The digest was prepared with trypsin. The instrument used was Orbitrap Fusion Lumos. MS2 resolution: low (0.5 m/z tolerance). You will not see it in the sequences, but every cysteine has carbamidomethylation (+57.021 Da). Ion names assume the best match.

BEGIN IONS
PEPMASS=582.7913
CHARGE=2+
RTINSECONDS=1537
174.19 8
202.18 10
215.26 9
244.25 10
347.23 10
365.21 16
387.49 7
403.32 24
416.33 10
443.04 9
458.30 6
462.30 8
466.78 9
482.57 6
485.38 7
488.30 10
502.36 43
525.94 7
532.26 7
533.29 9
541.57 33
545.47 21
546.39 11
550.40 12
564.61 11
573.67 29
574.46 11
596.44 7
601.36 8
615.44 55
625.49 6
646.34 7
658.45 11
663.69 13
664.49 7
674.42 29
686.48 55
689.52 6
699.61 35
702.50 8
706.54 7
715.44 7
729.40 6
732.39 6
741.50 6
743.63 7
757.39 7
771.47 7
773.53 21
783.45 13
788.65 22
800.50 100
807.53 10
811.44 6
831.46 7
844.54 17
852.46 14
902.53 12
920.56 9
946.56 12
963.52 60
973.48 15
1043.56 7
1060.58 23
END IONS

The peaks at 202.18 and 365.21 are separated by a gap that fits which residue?
Subtraction gives 163.03, which matches the residue mass of tyrosine (Y) (163.06).

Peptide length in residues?
10 amino acid residues.

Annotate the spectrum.
ion	m/z
y_3 +NNR	403.32
y_4 +V	502.36
y_5 +L	615.44
y_6 +A	686.48
y_7 +N	800.50
y_8 +Y	963.52
y_8^2	482.57
y_9^2 +S	525.94
b_2 +NS	202.18
b_3 +Y	365.21
b_5 +NA	550.40
y_4-NH3	485.38
y_7-NH3	783.45
y_8-NH3	946.56
b_3-H2O	347.23
b_4-NH3	462.30
b_5-H2O	532.26
b_5-NH3	533.29
b_6-NH3	646.34
b_9-NH3	973.48
a_2	174.19
parent-H2O^2	573.67

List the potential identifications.
NSYNALVNNR [0.99]

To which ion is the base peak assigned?
The ion at m/z 800.50 is y_7, corresponding to the last 7 residues (NALVNNR), charge 1+.

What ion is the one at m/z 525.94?
At m/z 525.94 the ion is y_9^2, which denotes the last 9 residues (SYNALVNNR), charge 2+.

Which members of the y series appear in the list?
y3, y4, y5, y6, y7, y8 and y9.